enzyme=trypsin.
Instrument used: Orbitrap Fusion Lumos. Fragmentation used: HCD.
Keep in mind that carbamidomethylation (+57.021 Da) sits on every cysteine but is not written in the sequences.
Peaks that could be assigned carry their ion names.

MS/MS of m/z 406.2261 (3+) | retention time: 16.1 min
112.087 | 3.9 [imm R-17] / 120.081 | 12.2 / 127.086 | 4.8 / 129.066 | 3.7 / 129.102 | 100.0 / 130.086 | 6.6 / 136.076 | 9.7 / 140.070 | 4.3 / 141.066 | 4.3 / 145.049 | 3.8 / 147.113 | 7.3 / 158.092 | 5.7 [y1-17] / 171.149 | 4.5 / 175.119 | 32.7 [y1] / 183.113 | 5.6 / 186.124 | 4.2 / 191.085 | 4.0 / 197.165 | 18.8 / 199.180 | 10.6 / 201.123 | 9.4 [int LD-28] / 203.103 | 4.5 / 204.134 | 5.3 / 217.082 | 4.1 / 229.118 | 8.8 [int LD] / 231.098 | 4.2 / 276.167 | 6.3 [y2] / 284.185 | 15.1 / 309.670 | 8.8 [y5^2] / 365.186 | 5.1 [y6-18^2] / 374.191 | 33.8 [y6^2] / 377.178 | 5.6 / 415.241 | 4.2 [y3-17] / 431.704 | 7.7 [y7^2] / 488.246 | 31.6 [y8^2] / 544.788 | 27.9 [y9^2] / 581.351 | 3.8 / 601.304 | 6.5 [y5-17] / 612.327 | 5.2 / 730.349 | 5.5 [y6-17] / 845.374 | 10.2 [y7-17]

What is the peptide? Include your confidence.
KILDEGERTR (prob. 99%)